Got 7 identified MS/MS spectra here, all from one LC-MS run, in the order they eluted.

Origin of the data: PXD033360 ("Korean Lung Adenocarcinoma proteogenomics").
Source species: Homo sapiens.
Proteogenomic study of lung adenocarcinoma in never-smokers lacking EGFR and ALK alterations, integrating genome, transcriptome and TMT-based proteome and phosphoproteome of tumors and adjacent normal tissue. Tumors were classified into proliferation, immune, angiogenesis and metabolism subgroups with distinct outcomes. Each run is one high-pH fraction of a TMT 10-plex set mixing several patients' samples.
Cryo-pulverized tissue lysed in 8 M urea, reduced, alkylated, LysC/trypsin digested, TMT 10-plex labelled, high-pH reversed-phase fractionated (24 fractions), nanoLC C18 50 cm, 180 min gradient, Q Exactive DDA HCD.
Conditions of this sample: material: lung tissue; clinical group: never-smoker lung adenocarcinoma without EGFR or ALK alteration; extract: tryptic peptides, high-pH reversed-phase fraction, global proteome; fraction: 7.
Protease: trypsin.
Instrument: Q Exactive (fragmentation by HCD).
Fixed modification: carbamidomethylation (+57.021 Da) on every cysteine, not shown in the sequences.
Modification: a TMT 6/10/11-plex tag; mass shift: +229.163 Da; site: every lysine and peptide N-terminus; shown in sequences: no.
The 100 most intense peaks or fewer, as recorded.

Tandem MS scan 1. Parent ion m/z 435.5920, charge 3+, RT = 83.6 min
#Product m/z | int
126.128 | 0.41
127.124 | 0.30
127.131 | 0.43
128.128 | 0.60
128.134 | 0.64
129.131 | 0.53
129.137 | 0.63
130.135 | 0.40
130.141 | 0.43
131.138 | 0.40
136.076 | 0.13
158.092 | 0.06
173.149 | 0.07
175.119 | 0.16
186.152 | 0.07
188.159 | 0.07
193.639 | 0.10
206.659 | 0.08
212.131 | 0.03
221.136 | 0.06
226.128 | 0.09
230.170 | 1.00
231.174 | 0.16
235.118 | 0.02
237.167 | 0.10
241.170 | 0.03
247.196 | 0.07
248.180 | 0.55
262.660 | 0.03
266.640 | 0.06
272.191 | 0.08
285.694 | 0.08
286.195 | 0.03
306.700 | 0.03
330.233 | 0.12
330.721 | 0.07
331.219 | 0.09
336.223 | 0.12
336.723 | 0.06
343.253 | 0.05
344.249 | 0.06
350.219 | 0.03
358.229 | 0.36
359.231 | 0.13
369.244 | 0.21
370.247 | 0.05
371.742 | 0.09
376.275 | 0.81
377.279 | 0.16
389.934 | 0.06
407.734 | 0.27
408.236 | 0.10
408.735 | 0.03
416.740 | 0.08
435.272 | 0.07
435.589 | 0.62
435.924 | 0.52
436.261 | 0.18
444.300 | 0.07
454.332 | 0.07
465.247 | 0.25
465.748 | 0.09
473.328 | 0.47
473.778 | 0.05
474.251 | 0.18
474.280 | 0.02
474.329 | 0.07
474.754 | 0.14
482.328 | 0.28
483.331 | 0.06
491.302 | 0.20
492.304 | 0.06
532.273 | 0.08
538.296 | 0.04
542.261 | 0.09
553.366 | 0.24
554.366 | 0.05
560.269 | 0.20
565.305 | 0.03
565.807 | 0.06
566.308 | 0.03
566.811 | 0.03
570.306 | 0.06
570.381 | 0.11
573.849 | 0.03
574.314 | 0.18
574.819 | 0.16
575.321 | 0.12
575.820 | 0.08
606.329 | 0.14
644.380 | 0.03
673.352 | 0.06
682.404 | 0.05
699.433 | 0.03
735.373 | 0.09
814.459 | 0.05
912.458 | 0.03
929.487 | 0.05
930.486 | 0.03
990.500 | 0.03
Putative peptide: RLAEDDK
Est. probability: 99%
Calculated monoisotopic mass: 1303.7502 Da; Error: +3.1 ppm
Fragment annotation: tag ion (230.170), y1 (376.275), reporter (128.134), reporter (129.137), precursor(3+) (435.589), reporter (128.128), reporter (129.131), precursor(3+)+i (435.924), reporter (127.131), reporter (130.141), reporter (126.128), reporter (131.138), reporter (130.135), reporter (127.124), b2-NH3 (482.328), b5(2+) (407.734), b6(2+) (465.247), b3-NH3 (553.366), y2 (491.302), precursor(3+)+2i (436.261), y1+i (377.279), tag ion+i (231.174), y3 (606.329), b5(2+)+i (408.236), b1(2+) (193.639), b6(2+)+i (465.748), y4 (735.373), y2+i (492.304), b2-NH3+i (483.331), b3-NH3+i (554.366), b4-NH3 (682.404), b5 (814.459), b6 (929.487), b5(2+)+2i (408.735), b4(2+) (350.219), b6+i (930.486), b4 (699.433), b6-NH3 (912.458)

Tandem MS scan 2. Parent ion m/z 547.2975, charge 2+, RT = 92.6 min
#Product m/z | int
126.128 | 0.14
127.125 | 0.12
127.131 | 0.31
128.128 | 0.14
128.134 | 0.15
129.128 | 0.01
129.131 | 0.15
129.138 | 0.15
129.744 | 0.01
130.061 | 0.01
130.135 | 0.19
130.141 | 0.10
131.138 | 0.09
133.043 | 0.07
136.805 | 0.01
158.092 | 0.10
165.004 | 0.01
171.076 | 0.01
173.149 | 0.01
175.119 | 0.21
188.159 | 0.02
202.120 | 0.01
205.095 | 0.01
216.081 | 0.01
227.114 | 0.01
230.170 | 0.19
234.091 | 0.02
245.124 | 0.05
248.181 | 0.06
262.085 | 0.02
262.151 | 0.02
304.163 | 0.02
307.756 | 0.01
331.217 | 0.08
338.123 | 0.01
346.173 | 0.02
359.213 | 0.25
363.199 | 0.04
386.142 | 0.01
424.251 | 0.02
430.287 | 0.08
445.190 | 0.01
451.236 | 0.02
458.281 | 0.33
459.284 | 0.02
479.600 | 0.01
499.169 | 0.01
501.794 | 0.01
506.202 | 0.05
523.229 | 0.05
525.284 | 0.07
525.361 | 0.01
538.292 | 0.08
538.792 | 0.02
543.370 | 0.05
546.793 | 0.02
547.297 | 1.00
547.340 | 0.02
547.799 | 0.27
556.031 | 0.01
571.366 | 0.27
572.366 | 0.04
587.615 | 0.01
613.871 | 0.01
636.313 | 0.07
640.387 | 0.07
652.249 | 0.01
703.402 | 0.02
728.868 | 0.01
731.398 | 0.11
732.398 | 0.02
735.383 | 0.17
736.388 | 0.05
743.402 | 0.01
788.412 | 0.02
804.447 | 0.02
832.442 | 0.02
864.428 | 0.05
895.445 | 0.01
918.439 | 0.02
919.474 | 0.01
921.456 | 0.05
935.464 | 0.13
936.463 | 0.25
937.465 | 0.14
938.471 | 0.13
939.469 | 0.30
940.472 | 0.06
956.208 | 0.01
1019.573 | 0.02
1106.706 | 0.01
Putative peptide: EVICTSR
Est. probability: 99%
Calculated monoisotopic mass: 1092.5800 Da; Error: +0.4 ppm; Protein match: U6 snRNA-associated Sm-like protein LSm4 (LSM4, Q9Y4Z0); Location: 42-48
Fragment annotation: precursor(2+) (547.297), b2 (458.281), reporter (127.131), precursor(2+)+i (547.799), b3 (571.366), b1 (359.213), y1 (175.119), tag ion (230.170), reporter (130.135), y6 (735.383), reporter (129.138), reporter (128.134), reporter (129.131), reporter (128.128), reporter (126.128), reporter (127.125), b4 (731.398), reporter (130.141), y1-NH3 (158.092), reporter (131.138), a2 (430.287), precursor-H2O(2+) (538.292), a1 (331.217), y5 (636.313), imm(C(cam)) (133.043), y2-NH3 (245.124), y4 (523.229), y6+i (736.388), y4-NH3 (506.202), a3 (543.370), y3 (363.199), b3+i (572.366), a5 (804.447), b5 (832.442), y2 (262.151), y3-NH3 (346.173), internal CT (262.085), b2+i (459.284), precursor-H2O(2+)+i (538.792), a4 (703.402), b4+i (732.398), internal CT-CO (234.091), b6 (919.474), reporter (129.128)

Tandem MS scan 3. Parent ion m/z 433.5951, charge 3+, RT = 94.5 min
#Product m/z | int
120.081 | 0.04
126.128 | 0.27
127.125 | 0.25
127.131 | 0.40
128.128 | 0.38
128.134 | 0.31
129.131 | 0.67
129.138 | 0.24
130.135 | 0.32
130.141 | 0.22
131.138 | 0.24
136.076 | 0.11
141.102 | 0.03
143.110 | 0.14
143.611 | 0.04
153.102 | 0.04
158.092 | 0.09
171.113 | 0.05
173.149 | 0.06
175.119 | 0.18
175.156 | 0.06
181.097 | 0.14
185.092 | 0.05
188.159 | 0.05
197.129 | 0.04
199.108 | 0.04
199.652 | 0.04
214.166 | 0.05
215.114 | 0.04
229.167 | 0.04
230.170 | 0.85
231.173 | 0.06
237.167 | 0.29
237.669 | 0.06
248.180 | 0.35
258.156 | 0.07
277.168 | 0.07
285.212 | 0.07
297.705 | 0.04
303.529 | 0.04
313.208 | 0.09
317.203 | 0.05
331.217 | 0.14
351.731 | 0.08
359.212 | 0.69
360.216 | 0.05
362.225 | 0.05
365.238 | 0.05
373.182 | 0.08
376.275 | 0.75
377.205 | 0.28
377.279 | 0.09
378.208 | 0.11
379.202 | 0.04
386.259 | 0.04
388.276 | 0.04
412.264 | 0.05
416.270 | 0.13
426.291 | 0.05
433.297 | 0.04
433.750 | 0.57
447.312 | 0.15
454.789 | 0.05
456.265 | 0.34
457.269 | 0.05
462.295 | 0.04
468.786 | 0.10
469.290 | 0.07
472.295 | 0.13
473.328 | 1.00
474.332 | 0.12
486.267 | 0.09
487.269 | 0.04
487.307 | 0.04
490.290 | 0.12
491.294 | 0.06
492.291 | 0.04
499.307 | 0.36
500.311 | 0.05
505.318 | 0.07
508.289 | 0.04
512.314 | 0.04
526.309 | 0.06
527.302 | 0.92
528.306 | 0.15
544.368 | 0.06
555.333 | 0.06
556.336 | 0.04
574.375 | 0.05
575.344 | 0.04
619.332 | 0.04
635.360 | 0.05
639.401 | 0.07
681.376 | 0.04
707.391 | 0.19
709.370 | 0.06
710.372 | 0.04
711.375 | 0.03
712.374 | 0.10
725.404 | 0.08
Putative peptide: EPAPTTPK
Est. probability: 95%
Calculated monoisotopic mass: 1297.7647 Da; Error: -1.0 ppm; Protein match: Proteoglycan 4 (PRG4, Q92954)
Fragment annotation: y2 (473.328), b3 (527.302), tag ion (230.170), y1 (376.275), b1 (359.212), reporter (129.131), reporter (127.131), reporter (128.128), a3 (499.307), b2 (456.265), reporter (130.135), reporter (128.134), y2(2+) (237.167), reporter (126.128), reporter (127.125), reporter (131.138), reporter (129.138), reporter (130.141), b5-H2O (707.391), b3+i (528.306), internal PT-H2O (181.097), a1 (331.217), y2+i (474.332), y1+i (377.279), b5 (725.404), tag ion+i (231.173), y2(2+)+i (237.669), b2+i (457.269), b1+i (360.216), y3 (574.375), a3+i (500.311), internal PT-CO (171.113), internal PT (199.108)

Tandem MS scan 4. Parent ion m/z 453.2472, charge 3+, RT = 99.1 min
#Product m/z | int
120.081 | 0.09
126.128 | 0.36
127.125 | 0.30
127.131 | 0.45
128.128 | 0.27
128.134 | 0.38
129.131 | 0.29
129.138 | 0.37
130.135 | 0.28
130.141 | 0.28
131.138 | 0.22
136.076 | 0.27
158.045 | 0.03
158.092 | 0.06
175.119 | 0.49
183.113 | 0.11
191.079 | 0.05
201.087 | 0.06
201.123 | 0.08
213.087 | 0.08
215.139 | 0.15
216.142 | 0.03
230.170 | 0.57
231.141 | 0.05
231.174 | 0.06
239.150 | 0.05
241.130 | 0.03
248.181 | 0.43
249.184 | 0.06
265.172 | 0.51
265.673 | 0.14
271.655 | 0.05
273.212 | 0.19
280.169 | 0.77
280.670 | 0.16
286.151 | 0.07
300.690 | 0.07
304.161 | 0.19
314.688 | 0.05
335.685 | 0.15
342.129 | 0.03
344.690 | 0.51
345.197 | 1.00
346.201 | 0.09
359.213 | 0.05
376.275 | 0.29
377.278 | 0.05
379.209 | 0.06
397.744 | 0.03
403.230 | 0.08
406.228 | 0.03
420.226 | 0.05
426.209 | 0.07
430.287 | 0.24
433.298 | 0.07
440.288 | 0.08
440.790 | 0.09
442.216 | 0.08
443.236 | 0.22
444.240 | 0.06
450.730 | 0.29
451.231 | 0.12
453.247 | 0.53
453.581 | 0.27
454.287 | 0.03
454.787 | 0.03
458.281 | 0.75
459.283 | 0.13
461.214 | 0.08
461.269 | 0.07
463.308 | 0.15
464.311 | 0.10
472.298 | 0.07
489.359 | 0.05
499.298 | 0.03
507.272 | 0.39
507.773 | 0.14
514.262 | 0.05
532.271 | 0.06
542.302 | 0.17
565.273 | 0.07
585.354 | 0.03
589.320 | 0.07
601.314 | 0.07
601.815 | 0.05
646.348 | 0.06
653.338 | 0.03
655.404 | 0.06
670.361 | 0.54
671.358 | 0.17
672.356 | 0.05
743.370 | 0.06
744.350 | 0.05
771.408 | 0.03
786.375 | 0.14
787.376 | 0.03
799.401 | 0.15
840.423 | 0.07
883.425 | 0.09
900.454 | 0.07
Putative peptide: DLPDEVRER
Est. probability: 99%
Calculated monoisotopic mass: 1356.7200 Da; Error: -0.2 ppm; Protein match: Serine/threonine-protein phosphatase 6 regulatory subunit 3 (PPP6R3, Q5H9R7); Location: 487-495
Fragment annotation: b1 (345.197), y4(2+) (280.169), b2 (458.281), tag ion (230.170), b4 (670.361), precursor(3+) (453.247), y5(2+) (344.690), y1 (175.119), reporter (127.131), y8(2+) (507.272), reporter (128.134), reporter (129.138), reporter (126.128), reporter (127.125), y7(2+) (450.730), reporter (129.131), reporter (130.135), reporter (130.141), precursor(3+)+i (453.581), reporter (128.128), a2 (430.287), y3-NH3 (443.236), reporter (131.138), y2 (304.161), b4+i (671.358), y4-NH3 (542.302), y4(2+)+i (280.670), y5-H2O(2+) (335.685), b5 (799.401), y6-NH3 (786.375), y8(2+)+i (507.773), b2+i (459.283), y7(2+)+i (451.231), y7-NH3 (883.425), b1+i (346.201), y7-NH3(2+) (442.216), internal PD (213.087), y2-H2O (286.151), y7 (900.454), tag ion+i (231.174), y1-NH3 (158.092), y3-NH3+i (444.240), b4+2i (672.356), y4-NH3(2+) (271.655), internal EVRE (514.262), y6-NH3+i (787.376), a5 (771.408), internal PDE (342.129)

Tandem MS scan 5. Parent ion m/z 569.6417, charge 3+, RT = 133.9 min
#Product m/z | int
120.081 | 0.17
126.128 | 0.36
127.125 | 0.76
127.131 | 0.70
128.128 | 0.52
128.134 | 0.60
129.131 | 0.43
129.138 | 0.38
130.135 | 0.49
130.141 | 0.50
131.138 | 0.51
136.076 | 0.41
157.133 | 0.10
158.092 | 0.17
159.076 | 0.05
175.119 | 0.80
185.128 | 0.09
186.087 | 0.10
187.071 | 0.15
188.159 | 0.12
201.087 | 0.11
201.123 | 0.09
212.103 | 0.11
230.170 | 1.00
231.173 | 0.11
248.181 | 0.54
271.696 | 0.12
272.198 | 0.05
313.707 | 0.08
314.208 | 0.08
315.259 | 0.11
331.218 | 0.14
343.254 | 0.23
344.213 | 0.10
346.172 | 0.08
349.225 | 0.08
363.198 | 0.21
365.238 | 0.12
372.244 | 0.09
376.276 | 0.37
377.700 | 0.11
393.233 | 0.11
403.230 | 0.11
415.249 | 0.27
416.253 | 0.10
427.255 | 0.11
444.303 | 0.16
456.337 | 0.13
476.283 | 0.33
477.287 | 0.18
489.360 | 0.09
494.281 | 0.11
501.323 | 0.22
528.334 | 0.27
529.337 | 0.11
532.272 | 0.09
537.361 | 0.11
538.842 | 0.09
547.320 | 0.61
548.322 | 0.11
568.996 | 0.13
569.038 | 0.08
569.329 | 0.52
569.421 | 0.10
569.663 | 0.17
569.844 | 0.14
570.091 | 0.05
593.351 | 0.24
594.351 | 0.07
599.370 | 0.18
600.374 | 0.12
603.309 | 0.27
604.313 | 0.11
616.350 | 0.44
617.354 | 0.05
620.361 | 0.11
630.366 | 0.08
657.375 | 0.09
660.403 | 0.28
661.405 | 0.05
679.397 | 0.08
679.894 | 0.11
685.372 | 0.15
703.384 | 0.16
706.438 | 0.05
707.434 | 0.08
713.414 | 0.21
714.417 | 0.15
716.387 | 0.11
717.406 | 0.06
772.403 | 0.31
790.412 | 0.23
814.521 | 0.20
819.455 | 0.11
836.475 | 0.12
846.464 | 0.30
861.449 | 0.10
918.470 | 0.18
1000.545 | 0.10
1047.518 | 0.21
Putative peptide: TLGDSSAGEIALSTR
Est. probability: 99%
Calculated monoisotopic mass: 1705.9049 Da; Error: -1.0 ppm; Protein match: Platelet-derived growth factor receptor beta (PDGFRB, P09619); Location: 356-370
Fragment annotation: tag ion (230.170), y1 (175.119), reporter (127.125), reporter (127.131), y5 (547.320), reporter (128.134), reporter (128.128), reporter (131.138), reporter (130.141), reporter (130.135), b4 (616.350), reporter (129.131), reporter (129.138), reporter (126.128), y4 (476.283), b6-H2O (772.403), y8 (846.464), y6 (660.403), b6 (790.412), b3 (501.323), b9 (1047.518), y3 (363.198), b8 (918.470), y4+i (477.287), y1-NH3 (158.092), b5 (703.384), b2 (444.303), b5-H2O (685.372), b1 (331.218), y5+i (548.322), internal EIAL (427.255), tag ion+i (231.173), b7 (861.449), y3-NH3 (346.172), y6+i (661.405), b4+i (617.354)

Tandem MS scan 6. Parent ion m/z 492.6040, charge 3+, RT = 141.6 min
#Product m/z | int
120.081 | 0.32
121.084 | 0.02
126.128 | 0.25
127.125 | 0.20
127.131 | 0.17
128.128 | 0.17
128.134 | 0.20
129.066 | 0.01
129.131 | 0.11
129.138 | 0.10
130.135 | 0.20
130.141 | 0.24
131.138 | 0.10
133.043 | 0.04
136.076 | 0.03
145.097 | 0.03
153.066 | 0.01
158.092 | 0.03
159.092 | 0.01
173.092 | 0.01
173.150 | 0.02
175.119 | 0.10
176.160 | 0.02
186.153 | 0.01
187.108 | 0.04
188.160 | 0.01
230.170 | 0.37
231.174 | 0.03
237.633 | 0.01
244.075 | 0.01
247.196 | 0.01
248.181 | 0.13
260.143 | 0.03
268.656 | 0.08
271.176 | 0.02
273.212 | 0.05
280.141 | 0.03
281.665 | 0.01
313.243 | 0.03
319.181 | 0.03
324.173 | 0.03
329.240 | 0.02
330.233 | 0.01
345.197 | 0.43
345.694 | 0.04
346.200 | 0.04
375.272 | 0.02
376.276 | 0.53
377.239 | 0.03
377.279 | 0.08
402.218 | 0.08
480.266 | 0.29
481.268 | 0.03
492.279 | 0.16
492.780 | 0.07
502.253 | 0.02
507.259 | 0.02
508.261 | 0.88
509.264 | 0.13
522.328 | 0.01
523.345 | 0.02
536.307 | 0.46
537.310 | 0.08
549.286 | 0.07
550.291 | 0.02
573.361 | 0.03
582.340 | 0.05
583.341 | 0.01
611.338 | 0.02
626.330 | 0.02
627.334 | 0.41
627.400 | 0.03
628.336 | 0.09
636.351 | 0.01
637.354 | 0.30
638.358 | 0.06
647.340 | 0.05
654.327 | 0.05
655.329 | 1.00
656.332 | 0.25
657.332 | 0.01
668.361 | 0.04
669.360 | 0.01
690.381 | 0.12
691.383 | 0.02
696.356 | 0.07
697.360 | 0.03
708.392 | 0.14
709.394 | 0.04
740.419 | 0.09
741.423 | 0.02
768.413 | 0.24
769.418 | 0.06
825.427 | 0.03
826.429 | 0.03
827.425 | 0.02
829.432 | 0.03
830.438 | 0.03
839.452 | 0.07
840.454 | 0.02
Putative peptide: DYFIATCK
Est. probability: 99%
Calculated monoisotopic mass: 1474.7896 Da; Error: +0.4 ppm; Protein match: Complement C1r subcomponent (C1R, P00736); Location: 332-339
Fragment annotation: b3 (655.329), b2 (508.261), y1 (376.276), y2 (536.307), b1 (345.197), a3 (627.334), tag ion (230.170), imm(F) (120.081), y3 (637.354), a2 (480.266), b3+i (656.332), reporter (126.128), b4 (768.413), reporter (130.141), reporter (128.134), reporter (127.125), reporter (130.135), reporter (127.131), reporter (128.128), y4 (708.392), b2+i (509.264), y4-H2O (690.381), reporter (129.131), reporter (129.138), reporter (131.138), a4 (740.419), a3+i (628.336), y2+i (537.310), y2(2+) (268.656), y1+i (377.279), b5 (839.452), b4+i (769.418), y3+i (638.358), y4-H2O(2+) (345.694), b1+i (346.200), y4+i (709.394), imm(C(cam)) (133.043), y3(2+) (319.181), imm(Y) (136.076), a2+i (481.268), internal AT-CO (145.097), y2-NH3(2+) (260.143), tag ion+i (231.174), y4-H2O+i (691.383), b5+i (840.454), a4+i (741.423), imm(F)+i (121.084), internal AT (173.092), b3+2i (657.332)

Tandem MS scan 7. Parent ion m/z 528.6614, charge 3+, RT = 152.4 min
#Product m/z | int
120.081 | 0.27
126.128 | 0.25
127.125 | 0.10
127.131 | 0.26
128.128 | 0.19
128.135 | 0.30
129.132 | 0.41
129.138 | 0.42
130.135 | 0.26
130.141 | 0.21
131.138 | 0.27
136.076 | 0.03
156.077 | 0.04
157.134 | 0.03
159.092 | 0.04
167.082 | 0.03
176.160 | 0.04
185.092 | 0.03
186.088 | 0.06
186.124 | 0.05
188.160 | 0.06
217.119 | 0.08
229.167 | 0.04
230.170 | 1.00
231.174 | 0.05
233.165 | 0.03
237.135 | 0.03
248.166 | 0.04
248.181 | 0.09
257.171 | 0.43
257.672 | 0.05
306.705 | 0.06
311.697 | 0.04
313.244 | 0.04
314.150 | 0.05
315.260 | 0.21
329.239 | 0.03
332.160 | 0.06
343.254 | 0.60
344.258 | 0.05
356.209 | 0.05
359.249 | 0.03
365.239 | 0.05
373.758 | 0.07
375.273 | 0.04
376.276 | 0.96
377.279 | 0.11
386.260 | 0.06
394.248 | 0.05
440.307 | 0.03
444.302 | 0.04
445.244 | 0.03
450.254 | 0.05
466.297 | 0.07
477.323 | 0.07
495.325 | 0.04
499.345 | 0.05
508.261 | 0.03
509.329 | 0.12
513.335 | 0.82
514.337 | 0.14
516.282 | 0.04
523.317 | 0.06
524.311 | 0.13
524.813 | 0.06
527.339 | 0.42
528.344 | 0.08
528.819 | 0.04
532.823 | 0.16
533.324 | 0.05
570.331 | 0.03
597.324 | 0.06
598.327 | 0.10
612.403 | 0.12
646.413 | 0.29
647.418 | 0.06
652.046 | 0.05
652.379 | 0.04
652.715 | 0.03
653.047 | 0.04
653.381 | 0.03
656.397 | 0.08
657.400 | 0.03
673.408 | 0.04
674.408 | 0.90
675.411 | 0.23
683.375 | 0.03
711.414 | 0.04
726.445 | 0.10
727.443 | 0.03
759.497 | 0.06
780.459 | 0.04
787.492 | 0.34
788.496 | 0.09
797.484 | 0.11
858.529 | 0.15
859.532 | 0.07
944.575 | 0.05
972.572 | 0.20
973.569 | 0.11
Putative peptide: LPSFLANVHK
Est. probability: 99%
Calculated monoisotopic mass: 1582.9601 Da; Error: +1.4 ppm; Protein match: N-acetylgalactosamine kinase (GALK2, Q01415); Location: 417-426
Fragment annotation: tag ion (230.170), y1 (376.276), b4 (674.408), y2 (513.335), b1 (343.254), y2(2+) (257.171), reporter (129.138), reporter (129.132), b5 (787.492), reporter (128.135), a4 (646.413), imm(F) (120.081), reporter (131.138), reporter (127.131), reporter (130.135), reporter (126.128), b4+i (675.411), a1 (315.260), reporter (130.141), b7 (972.572), reporter (128.128), b6 (858.529), y2+i (514.337), b3-H2O (509.329), y3 (612.403), y5 (797.484), y1+i (377.279), b7+i (973.569), reporter (127.125), y4 (726.445), b5+i (788.496), b4-H2O (656.397), b6+i (859.532), a5 (759.497), internal PSF (332.160), internal AN (186.088), y3(2+) (306.705), a4+i (647.418), y2(2+)+i (257.672), tag ion+i (231.174), b1+i (344.258), internal PSF-H2O (314.150), a7 (944.575), a3 (499.345), y5-NH3 (780.459), y2-H2O (495.325), internal PSFLA (516.282), internal VH (237.135), internal PSFL (445.244), b4-H2O+i (657.400), y1-NH3 (359.249), internal PS (185.092), y4+i (727.443), b2 (440.307), internal PS-H2O (167.082)